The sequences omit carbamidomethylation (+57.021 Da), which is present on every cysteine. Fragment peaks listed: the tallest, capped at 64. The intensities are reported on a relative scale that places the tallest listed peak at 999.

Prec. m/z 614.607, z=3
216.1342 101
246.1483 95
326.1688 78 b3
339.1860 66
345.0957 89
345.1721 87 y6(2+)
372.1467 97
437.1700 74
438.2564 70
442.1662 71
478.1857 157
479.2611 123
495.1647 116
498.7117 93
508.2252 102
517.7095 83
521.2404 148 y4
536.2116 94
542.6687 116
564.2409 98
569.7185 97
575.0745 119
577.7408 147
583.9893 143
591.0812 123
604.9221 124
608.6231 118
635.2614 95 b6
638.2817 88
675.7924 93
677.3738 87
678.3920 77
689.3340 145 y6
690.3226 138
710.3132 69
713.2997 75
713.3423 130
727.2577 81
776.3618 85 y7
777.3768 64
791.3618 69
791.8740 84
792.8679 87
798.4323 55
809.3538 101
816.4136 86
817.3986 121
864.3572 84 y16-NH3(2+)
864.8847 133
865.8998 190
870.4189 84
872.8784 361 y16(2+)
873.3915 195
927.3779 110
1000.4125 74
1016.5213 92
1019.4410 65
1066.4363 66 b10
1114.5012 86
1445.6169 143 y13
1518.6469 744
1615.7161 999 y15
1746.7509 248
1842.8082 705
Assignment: PEVADTCSLASPASVCR and a sodium ion in place of a proton (+21.982 Da), position not fixed by the fragments [very likely, 90%]
Organism: Mus musculus | Precursor neutral mass: 1840.799 Da

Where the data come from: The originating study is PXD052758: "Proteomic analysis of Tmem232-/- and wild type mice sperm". The analysed material came from Mus musculus. Conditions of this sample: material: sperm from caudal epididymis; time: 8 weeks old; multiplexed genotypes: Tmem232 knockout and wild type. Enzyme: trypsin. The data come from timsTOF Pro. The peak lists were processed by MaxQuant, which moves fragments of known charge to their 1+ m/z.